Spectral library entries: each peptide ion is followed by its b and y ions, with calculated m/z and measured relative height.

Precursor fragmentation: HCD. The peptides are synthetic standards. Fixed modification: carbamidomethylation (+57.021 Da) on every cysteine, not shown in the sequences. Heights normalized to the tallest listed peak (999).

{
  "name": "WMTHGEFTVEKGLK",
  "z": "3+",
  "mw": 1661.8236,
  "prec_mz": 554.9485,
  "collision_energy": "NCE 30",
  "Mz": [147.113,223.160,260.197,287.682,317.218,318.127,337.216,371.652,387.740,419.175,445.187,445.313,461.274,495.711,525.795,554.306,556.234,574.356,613.255,622.835,673.359,673.424,702.324,738.879,742.298,758.866,774.472,889.366,921.540,990.414,1050.583,1107.604,1218.525],
  "intensity": [425,43,75,46,501,198,244,52,225,29,39,442,159,41,16,176,114,999,34,790,742,467,68,772,167,171,431,112,168,74,59,333,59],
  "ion": ["y1","y4(2+)","y2","y5(2+)","y3","b2","y6(2+)","b6(2+)","y7(2+)","b3","b7(2+)","y4","y8(2+)","b8(2+)","y9(2+)","y10(2+)","b4","y5","b5","y11(2+)","y12(2+)","y6","b12(2+)","y13(2+)","b6","b13(2+)","y7","b7","y8","b8","y9","y10","b10"]
}

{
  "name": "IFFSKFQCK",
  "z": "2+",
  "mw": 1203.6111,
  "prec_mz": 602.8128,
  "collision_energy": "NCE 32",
  "Mz": [147.113,261.160,307.143,355.686,399.202,435.202,472.737,546.271,582.270,710.365,797.397,944.466,1058.513,1091.534],
  "intensity": [207,557,190,48,109,119,574,729,393,189,682,999,44,264],
  "ion": ["y1","b2","y2","y5(2+)","y6(2+)","y3","y7(2+)","y8(2+)","y4","y5","y6","y7","b8","y8"]
}

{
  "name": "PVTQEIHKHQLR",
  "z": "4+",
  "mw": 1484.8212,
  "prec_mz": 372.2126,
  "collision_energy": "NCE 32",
  "Mz": [144.605,175.119,197.128,208.634,273.496,277.164,288.203,298.176,311.191,341.211,357.530,403.214,409.741,416.262,426.235,430.574,463.597,466.283,530.804,535.791,553.320,594.833,645.357,668.361,681.415,818.474,931.558,1060.601],
  "intensity": [2,271,226,5,75,169,184,101,23,110,7,8,615,398,99,22,6,139,156,12,999,73,238,4,502,178,44,35],
  "ion": ["y2(2+)","y1","b2","y3(2+)","y6(3+)","y4(2+)","y2","b3","y7(3+)","y5(2+)","b9(3+)","b7(2+)","y6(2+)","y3","b4","y10(3+)","y11(3+)","y7(2+)","y8(2+)","b9(2+)","y4","y9(2+)","y10(2+)","b6","y5","y6","y7","y8"]
}

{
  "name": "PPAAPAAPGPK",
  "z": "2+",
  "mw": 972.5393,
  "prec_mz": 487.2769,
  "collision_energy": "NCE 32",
  "Mz": [147.113,195.113,244.166,266.150,301.187,319.187,337.187,354.706,398.240,438.751,469.277,540.314,576.314,637.367,708.404,730.388,779.441,876.494],
  "intensity": [420,138,723,148,62,185,307,54,674,937,72,84,200,999,460,93,527,643],
  "ion": ["y1","b2","y2","b3","y3","y7(2+)","b4","y8(2+)","y4","y10(2+)","y5","y6","b7","y7","y8","b9","y9","y10"]
}

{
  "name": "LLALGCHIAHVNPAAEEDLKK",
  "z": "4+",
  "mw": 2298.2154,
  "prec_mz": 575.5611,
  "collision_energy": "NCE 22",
  "Mz": [147.113,194.650,227.175,298.213,316.684,381.206,383.207,388.292,411.297,416.724,433.905,466.255,475.268,489.934,500.769,503.319,512.279,513.614,543.797,556.628,557.791,557.965,607.325,611.309,630.316,632.361,650.353,668.011,675.854,691.690,698.880,711.373,729.384,734.398,761.404,767.915,769.917,832.441,834.438,836.444,944.970,956.473,1000.531],
  "intensity": [10,3,232,62,3,4,2,5,11,5,17,15,2,7,22,5,2,2,7,5,10,4,13,16,148,9,34,139,5,999,3,9,127,12,10,3,9,22,5,3,3,3,11],
  "ion": ["y1","y3(2+)","b2","b3","y5(2+)","y6(2+)","b7(2+)","y3","b4","y7(2+)","b12(3+)","b13(3+)","b9(2+)","b14(3+)","y9(2+)","y4","y14(3+)","b15(3+)","b10(2+)","b16(3+)","y10(2+)","y15(3+)","y11(2+)","y16(3+)","y17(3+)","y5","b12(2+)","y18(3+)","y12(2+)","y19(3+)","b13(2+)","y13(2+)","y20(3+)","b14(2+)","y6","y14(2+)","b15(2+)","y7","b16(2+)","y15(2+)","y17(2+)","b18(2+)","y9"]
}

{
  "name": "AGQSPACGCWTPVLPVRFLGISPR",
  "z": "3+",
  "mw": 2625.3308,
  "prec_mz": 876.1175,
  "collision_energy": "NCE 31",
  "Mz": [129.066,257.124,272.172,344.156,441.209,512.246,571.346,627.888,725.948,776.472,869.512,949.527,978.038,1058.053,1093.572,1142.098,1185.614],
  "intensity": [72,216,46,214,40,58,159,81,449,184,225,111,558,393,228,999,256],
  "ion": ["b2","b3","y2","b4","b5","b6","y10(2+)","y11(2+)","y13(2+)","y14(2+)","y15(2+)","y16(2+)","y17(2+)","y18(2+)","y19(2+)","y20(2+)","y21(2+)"]
}

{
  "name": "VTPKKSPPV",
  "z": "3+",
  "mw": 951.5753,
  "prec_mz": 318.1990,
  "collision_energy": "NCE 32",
  "Mz": [118.086,201.123,215.139,298.176,312.192,328.211,369.729,376.737,399.224,427.261,527.319,655.414,752.466],
  "intensity": [114,267,999,77,950,18,18,411,143,64,111,304,35],
  "ion": ["y1","b2","y2","b3","y3","y6(2+)","b7(2+)","y7(2+)","y4","y8(2+)","y5","y6","y7"]
}

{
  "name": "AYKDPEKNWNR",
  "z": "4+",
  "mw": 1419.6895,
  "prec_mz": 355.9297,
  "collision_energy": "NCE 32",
  "Mz": [175.119,289.162,359.193,396.204,423.714,472.241,475.241,478.230,529.754,589.284,593.802,717.379,846.422,943.474],
  "intensity": [318,368,172,31,83,849,585,102,198,999,110,643,403,282],
  "ion": ["y1","y2","y5(2+)","y9(3+)","y6(2+)","y7(2+)","y3","b4","y8(2+)","y4","y9(2+)","y5","y6","y7"]
}

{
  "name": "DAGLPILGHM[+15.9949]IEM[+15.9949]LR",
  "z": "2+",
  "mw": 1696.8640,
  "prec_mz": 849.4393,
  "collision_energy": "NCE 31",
  "Mz": [175.119,187.071,244.093,288.203,357.177,435.238,454.230,481.233,509.744,564.281,566.286,567.314,622.828,671.354,677.365,680.398,727.897,737.419,756.407,791.926,824.400,961.459,1018.481,1021.514,1131.565,1244.649,1341.702],
  "intensity": [67,89,748,21,148,33,93,31,37,31,141,87,14,999,47,35,34,22,41,52,58,75,236,19,111,47,281],
  "ion": ["y1","b2","b3","y2","b4","y3","b5","y7(2+)","y8(2+)","y4","y9(2+)","b6","y10(2+)","y11(2+)","y5","b7","y12(2+)","b8","y13(2+)","y14(2+)","y6","y7","y8","b10","y9","y10","y11"]
}

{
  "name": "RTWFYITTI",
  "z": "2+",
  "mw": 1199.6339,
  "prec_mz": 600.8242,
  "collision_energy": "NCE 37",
  "Mz": [132.102,233.150,444.235,591.304,754.367,867.451,968.499],
  "intensity": [254,426,59,688,999,279,96],
  "ion": ["y1","y2","b3","b4","b5","b6","b7"]
}

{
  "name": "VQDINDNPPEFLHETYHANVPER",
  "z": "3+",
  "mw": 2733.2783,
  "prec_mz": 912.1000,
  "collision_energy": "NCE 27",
  "Mz": [175.119,228.134,343.161,401.214,411.714,456.245,500.283,570.288,608.291,614.326,676.821,733.363,760.362,799.358,806.897,822.422,871.418,896.411,919.945,968.471,985.485,1025.493,1083.006,1086.533,1122.506,1140.027,1167.543,1196.569,1215.575,1254.083,1352.634,1465.718,1612.787],
  "intensity": [34,203,314,76,9,68,10,23,10,22,42,21,10,45,34,43,27,9,138,999,24,226,113,32,7,278,9,80,25,235,42,16,10],
  "ion": ["y1","b2","b3","y3","y7(2+)","b4","y4","b5","y10(2+)","y5","y11(2+)","y12(2+)","b13(2+)","b7","y13(2+)","y7","y14(2+)","b8","y15(2+)","y16(2+)","y8","y17(2+)","y18(2+)","y9","b10","y19(2+)","b20(2+)","y20(2+)","y10","y21(2+)","y11","y12","y13"]
}

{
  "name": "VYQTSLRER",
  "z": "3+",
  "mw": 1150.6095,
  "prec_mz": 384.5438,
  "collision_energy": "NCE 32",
  "Mz": [175.119,263.139,287.177,304.162,330.693,381.217,445.246,526.778,573.347,660.379,761.426],
  "intensity": [271,16,20,81,54,197,644,999,20,59,114],
  "ion": ["y1","b2","y4(2+)","y2","y5(2+)","y6(2+)","y7(2+)","y8(2+)","y4","y5","y6"]
}